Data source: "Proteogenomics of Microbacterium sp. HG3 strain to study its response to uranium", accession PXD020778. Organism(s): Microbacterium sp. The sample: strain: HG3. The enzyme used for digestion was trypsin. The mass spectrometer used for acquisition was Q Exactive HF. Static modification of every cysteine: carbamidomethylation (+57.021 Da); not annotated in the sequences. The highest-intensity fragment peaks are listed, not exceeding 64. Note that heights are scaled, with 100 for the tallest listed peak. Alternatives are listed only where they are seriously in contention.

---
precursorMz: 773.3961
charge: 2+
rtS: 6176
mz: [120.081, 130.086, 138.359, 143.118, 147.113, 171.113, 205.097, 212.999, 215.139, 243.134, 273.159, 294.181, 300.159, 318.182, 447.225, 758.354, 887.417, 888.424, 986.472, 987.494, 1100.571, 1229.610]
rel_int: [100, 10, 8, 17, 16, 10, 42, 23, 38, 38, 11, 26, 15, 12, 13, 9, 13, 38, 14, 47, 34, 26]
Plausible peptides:
  FGLELVEATEYFK 99%
Molecular formula: C74H108N14O22
Cleavages seen: 7 of 12
Order taken from the database: F1-G2, E7-Y11
Interpreted peaks: imm. F 120.08; y1-17 130.09; internal GL-28 143.12; y1 147.11; internal GL 171.11; b2 205.10; internal LE-28 215.14; internal LE 243.13; y2 294.18; b3 318.18; b4 447.23; y7 887.42; y8 986.47